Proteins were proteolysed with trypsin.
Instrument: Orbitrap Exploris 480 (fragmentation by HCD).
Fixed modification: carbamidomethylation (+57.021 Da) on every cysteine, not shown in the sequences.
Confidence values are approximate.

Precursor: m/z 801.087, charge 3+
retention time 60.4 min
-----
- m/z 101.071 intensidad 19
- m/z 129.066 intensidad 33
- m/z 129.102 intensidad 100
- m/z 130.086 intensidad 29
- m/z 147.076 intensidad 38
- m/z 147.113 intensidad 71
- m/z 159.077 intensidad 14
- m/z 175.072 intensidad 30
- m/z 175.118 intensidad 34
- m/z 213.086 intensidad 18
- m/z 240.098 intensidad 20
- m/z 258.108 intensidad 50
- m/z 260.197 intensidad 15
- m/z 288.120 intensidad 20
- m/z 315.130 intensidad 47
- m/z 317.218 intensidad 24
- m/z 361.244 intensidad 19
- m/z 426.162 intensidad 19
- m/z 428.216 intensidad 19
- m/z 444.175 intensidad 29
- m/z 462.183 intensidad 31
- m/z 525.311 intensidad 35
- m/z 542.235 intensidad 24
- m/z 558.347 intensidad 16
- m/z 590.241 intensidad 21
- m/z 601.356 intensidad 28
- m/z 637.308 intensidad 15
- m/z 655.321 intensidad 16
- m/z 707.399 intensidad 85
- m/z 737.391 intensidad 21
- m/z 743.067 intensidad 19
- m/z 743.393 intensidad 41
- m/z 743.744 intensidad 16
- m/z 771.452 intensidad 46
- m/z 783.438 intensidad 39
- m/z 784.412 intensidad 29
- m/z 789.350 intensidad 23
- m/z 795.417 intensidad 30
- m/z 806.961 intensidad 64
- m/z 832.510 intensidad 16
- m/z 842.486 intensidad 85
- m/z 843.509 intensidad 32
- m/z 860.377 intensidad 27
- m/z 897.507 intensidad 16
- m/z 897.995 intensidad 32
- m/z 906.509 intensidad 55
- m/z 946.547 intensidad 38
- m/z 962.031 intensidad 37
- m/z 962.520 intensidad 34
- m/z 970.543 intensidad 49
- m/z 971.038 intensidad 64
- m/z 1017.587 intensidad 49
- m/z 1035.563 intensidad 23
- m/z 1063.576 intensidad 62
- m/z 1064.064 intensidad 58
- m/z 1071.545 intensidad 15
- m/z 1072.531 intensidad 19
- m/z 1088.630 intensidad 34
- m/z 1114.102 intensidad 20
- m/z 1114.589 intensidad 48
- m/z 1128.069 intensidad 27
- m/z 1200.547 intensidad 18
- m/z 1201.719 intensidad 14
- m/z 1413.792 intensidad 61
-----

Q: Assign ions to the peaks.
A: 147.113 (y1), 260.197 (y2), 317.218 (y3), 832.510 (y7), 946.547 (y8), 1017.587 (y9), 1088.630 (y10), 1201.719 (y11), 601.356 (y11^2+), 1413.792 (y13), 707.399 (y13^2+), 771.452 (y14^2+), 806.961 (y15^2+), 842.486 (y16^2+), 906.509 (y17^2+), 970.543 (y18^2+), 1063.576 (y20^2+), 1114.102 (y21^2+), 743.067 (y21^3+), 175.072 (b2), 462.183 (b5), 590.241 (b6), 789.350 (b8), 860.377 (b9), 1200.547 (b12), 1071.545 (b21^2+), 1128.069 (b22^2+), 129.102 (y1-H2O), 130.086 (y1-NH3), 897.507 (y17-H2O^2+), 897.995 (y17-NH3^2+), 962.031 (y18-NH3^2+), 258.108 (b3-H2O), 315.130 (b4-H2O), 444.175 (b5-H2O), 147.076 (a2), 795.417 (prec-NH3^3+), 159.077 (internal-TG), 213.086 (internal-PD), 288.120 (internal-TGE), 101.071 (imm Q), 971.038 (y18^2+ isotope)

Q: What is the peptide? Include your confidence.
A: SSTGEQQAAKPDLAANYRPVGLK
Match confidence: high, 99%
Competing matches: nothing close